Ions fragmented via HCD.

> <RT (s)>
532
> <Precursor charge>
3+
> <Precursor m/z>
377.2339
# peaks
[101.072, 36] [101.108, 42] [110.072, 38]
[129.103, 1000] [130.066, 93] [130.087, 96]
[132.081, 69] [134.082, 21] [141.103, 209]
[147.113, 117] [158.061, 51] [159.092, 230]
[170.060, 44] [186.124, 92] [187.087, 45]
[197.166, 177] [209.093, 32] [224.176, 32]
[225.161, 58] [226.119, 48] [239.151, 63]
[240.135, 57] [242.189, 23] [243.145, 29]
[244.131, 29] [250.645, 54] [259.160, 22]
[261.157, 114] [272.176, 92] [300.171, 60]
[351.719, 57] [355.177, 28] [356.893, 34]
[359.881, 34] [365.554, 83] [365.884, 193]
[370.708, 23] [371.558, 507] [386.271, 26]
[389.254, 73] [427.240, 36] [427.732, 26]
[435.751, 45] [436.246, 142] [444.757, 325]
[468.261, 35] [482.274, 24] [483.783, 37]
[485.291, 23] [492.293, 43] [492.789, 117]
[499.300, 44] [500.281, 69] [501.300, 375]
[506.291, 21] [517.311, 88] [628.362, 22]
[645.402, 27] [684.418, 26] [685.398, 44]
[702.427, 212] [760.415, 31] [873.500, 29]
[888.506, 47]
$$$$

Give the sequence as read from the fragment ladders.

Charge 3+ and m/z 377.2339 put the neutral mass of the precursor at 1128.680 Da.

y ladder, read from the C-terminal end, beginning with water plus a proton (19.018):
y1 147.113: +128.095 = K
y2 261.157: +114.044 = N
y3 389.254: +128.097 = K
y4 517.311: +128.057 = Q
y5 645.402: +128.091 = K
y6 702.427: +57.025 = G
y7 888.506: +186.079 = W
From: last y ion; to: whole peptide (MH+); difference: 241.18 = tentatively K + L/I, order unknown

With a proton (1.007) as the starting point, the b ladder from the N-terminus reads:
b2 242.189: +241.182 = tentatively K + L/I, order unknown
b4 485.291: +243.102 = tentatively D + K, or D + Q, or E + N, or G + W, order unknown

From these steps alone: [241.182]WGKQKNK.

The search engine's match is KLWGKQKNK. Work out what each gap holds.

- KL: calculated 241.179, observed 241.182
The peptide's calculated mass is 1128.677 Da.

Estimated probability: 0.99
Marked peaks: imm. Q 101.072, a1 101.108, y1-H2O 129.103, y1-NH3 130.087, y1 147.113, imm. W 159.092, int(GK) 186.124, b2-H2O 224.176, b2-NH3 225.161, b2 242.189, b4 2+ 243.145, y2-NH3 244.131, y4-NH3 2+ 250.645, y4 2+ 259.160, y2 261.157, int(LW-CO) 272.176, int(LW) 300.171, y6 2+ 351.719, prec-NH3 3+ 371.558, y3 389.254, y7-NH3 2+ 436.246, y7 2+ 444.757, b4-NH3 468.261, b8-NH3 2+ 483.783, b4 485.291, b8 2+ 492.293, y8-NH3 2+ 492.789, y4-H2O 499.300, y4-NH3 500.281, y8 2+ 501.300, y4 517.311, y5 645.402, y6-NH3 685.398, y6 702.427, y7 888.506